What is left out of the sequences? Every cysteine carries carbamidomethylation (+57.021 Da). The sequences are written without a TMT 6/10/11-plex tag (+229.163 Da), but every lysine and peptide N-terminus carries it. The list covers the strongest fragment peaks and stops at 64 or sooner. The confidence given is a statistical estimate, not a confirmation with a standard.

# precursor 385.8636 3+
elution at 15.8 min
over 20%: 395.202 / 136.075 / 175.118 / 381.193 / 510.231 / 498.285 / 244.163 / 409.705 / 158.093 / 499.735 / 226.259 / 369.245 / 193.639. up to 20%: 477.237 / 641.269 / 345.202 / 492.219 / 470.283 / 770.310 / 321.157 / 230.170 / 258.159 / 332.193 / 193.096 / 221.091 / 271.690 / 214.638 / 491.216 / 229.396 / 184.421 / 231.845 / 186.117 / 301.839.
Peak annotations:
395.202: y3
136.075: imm. Y
175.118: y1
381.193: b4 2+
510.231: y4
498.285: b2-NH3
409.705: b5 2+
158.093: y1-NH3
193.639: b1 2+
641.269: y5
492.219: y4-H2O
770.310: y6
321.157: y2-NH3
230.170: tag ion
258.159: b2 2+
193.096: int GY-CO
221.091: int GY
Possible sequences:
1. REMDGYR (prob. 0.99)
PTMs: only the fixed ones
Monoisotopic mass: 1154.5705 Da
Precursor error: -1.3 ppm
Matched intensity: 71%
Backbone bonds with an ion: 6 of 6
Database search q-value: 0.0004

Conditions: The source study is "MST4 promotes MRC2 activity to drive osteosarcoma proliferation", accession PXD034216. The sample under study is from Homo sapiens. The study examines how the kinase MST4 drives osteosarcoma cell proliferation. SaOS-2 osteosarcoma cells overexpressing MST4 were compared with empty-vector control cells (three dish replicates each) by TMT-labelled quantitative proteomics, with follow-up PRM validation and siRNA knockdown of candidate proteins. The sample: strain: SaOS-2; material: osteosarcoma cells; tmt mix: MST4 overexpression and empty vector control, three replicates each. The peptides result from digestion with trypsin. The instrument was Orbitrap Fusion, and the fragmentation method was HCD.